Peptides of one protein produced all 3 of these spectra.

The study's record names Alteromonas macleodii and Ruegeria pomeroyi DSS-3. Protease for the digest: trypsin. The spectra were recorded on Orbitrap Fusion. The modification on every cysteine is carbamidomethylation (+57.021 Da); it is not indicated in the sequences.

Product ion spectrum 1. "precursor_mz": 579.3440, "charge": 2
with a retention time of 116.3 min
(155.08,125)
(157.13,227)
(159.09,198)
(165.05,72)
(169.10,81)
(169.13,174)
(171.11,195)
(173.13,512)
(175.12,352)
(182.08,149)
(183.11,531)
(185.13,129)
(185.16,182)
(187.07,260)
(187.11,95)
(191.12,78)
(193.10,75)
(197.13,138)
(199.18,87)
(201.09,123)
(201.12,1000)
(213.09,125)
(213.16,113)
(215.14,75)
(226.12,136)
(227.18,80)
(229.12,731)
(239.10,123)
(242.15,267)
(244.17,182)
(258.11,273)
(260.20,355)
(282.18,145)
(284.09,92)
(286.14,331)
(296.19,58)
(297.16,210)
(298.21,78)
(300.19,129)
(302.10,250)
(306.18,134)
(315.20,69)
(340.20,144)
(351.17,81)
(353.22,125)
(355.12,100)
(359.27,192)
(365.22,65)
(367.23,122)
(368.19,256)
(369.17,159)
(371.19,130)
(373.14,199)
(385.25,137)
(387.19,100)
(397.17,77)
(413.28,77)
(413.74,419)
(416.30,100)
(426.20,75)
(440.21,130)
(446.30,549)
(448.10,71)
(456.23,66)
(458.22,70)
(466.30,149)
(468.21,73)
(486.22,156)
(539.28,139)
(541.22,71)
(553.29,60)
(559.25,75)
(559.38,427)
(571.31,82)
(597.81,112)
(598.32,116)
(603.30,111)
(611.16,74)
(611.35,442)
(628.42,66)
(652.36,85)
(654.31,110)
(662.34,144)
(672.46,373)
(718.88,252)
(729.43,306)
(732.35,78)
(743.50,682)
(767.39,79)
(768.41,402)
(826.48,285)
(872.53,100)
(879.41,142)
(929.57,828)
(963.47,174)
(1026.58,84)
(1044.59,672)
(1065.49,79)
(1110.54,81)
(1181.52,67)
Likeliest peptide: LDGEALLSVLK
Posterior probability: 0.99
Fragment ions:
201.12: a2
929.57: y9
229.12: b2
743.50: y7
1044.59: y10
446.30: y4
559.38: y5
672.46: y6
260.20: y2
286.14: b3
258.11: int(GEA)
302.10: int(DGE)
373.14: int(DGEA)
359.27: y3
486.22: b5
282.18: int(LSV-H2O)
385.25: int(ALLS)
371.19: int(GEAL)
300.19: int(LSV)
284.09: int(DGE-H2O)
1026.58: y10-H2O
298.21: int(ALL)
413.28: int(LLSV)
397.17: b4-H2O
468.21: b5-H2O
458.22: a5

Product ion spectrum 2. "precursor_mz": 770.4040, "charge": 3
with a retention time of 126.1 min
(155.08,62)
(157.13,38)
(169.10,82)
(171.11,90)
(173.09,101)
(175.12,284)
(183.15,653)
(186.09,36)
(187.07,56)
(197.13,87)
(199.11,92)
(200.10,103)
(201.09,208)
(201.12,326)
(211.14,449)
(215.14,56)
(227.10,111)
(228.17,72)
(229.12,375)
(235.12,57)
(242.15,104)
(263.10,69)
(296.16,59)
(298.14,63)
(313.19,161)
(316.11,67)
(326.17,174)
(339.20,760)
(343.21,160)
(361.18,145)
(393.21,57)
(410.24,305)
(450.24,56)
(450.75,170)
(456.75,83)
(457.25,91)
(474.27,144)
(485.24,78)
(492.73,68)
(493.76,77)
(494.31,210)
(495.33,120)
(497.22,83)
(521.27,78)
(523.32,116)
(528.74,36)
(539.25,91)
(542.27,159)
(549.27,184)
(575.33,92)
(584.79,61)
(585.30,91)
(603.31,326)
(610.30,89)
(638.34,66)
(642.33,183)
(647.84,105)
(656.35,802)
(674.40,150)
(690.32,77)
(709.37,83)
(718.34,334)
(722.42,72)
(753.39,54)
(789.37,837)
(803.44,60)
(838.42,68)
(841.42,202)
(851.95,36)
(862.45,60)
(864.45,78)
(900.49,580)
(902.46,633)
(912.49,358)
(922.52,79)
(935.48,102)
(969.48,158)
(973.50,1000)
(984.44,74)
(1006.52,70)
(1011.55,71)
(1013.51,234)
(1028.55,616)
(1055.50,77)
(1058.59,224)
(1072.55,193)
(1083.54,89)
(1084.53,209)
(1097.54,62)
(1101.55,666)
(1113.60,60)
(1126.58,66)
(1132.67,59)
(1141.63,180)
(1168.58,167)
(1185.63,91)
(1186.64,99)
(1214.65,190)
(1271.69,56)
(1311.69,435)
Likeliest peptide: IGLSAHDFQQAIGAPEVWLTR
Posterior probability: 0.99
Fragment ions:
1028.55: y9
900.49: y7
175.12: y1
1013.51: y18++
841.42: b8
549.27: b10++
1141.63: y10
450.75: y7++
1168.58: b11
969.48: b9
674.40: y5
575.33: y4
171.11: b2
485.24: b9++
1097.54: b10
584.79: b11++
803.44: y6
Likely co-fragmented peptide: VEPLQALADELGER (2+, m/z 770.40): b2 229.12, b3 326.17, y3 361.18, y4 474.27, y5 603.31, y6 718.34, y7 789.37, y8 902.46, y9 973.50, y10 1101.55, y11 1214.65, y12 1311.69

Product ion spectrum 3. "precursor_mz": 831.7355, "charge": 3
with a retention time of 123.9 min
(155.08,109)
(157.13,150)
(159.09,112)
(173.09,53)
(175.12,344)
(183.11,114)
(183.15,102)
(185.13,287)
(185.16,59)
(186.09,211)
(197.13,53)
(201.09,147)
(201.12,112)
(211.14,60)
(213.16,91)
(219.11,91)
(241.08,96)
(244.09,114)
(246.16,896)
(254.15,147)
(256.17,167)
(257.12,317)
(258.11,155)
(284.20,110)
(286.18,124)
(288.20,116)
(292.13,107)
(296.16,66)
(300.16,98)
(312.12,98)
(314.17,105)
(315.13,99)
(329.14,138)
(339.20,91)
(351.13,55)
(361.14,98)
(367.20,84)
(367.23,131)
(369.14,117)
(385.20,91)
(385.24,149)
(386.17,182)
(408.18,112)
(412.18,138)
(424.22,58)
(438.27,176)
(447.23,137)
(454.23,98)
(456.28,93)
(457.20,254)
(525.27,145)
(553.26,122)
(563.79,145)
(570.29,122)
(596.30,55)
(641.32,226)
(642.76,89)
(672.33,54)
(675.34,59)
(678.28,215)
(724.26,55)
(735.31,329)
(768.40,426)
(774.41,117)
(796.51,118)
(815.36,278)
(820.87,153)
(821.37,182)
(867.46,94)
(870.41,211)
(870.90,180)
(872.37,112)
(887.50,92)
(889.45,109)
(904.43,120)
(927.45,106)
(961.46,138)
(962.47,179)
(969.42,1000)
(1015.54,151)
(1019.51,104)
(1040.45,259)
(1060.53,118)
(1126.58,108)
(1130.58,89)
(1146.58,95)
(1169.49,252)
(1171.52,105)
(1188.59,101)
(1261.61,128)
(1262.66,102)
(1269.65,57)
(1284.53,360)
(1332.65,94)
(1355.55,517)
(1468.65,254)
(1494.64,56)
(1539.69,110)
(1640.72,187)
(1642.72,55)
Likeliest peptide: AGQEALAIVTALADEAPHGGEMDAR
Posterior probability: 0.99
Fragment ions:
969.42: y9
246.16: y2
1355.55: y13
1284.53: y12
175.12: y1
735.31: y7
257.12: b3
185.13: int(AL)
1040.45: y10
1468.65: y14
457.20: b5
1169.49: y11
641.32: b7
678.28: y6
870.41: y17++
186.09: int(GQ)
1640.72: y16
821.37: y16++ isotope
386.17: b4
962.47: y19++
256.17: int(ALA)
258.11: int(QE)
820.87: y16++
157.13: int(AL-CO)
385.24: int(AIVT)
201.09: int(EA)
329.14: int(QEA)
286.18: int(TAL)
553.26: b6-NH3
570.29: b6
369.14: b4-NH3
183.11: int(VT-H2O)
244.09: int(GGE)
872.37: y8
201.12: int(VT)
1539.69: y15
284.20: int(AIV)
155.08: int(TA-H2O)
314.17: int(EAL)
315.13: int(GQE)
300.16: int(LAD)
213.16: int(IV)
642.76: y12++
296.16: int(EAL-H2O)
185.16: int(IV-CO)
173.09: int(TA)

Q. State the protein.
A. PD-(D/E)XK endonuclease-like domain-containing protein (SPO3872, Q5LLQ0, Ruegeria pomeroyi).

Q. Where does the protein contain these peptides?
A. LDGEALLSVLK (401-411), AGQEALAIVTALADEAPHGGEMDAR (510-534), IGLSAHDFQQAIGAPEVWLTR (612-632).

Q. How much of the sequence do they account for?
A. 6%, that is 57 of 975 residues.